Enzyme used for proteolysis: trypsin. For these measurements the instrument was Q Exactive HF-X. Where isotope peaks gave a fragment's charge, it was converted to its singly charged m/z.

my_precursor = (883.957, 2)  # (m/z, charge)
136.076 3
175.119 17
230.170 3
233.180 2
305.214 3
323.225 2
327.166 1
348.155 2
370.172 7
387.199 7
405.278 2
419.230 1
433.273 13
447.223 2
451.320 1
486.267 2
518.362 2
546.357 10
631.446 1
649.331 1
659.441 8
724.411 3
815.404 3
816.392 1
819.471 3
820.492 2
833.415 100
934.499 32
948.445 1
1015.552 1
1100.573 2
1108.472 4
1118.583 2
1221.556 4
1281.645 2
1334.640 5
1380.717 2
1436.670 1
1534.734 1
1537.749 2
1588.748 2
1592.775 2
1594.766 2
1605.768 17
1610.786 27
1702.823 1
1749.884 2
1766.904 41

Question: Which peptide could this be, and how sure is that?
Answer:
* [+304.2071]-QLIC[+57.0215]DPSYVPDR, probability 0.99

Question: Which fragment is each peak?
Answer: imm Y (136.076); y1 (175.119); cleaved tag (305.214); int. PSY (348.155); y3-17 (370.172); y3 (387.199); a1 (405.278); b1 (433.273); int. PSYV (447.223); y4 (486.267); a2 (518.362); b2 (546.357); a3 (631.446); y5 (649.331); b3 (659.441); y7-18 (815.404); y7-17 (816.392); b4 (819.471); y7 (833.415); b5 (934.499); y8 (948.445); b7-18 (1100.573); y9 (1108.472); b7 (1118.583); y10 (1221.556); b8 (1281.645); y11 (1334.640); b9 (1380.717); precursor (1766.904)

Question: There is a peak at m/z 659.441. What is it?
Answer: It is b3 at m/z 659.441: the first 3 residues (QLI), charge 1+.

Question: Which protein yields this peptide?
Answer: Rab GDP dissociation inhibitor (GDI1, A0A9F2R8H3), residues 279 to 290.

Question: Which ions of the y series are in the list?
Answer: y1, y3, y4, y5, y7, y8, y9, y10 and y11.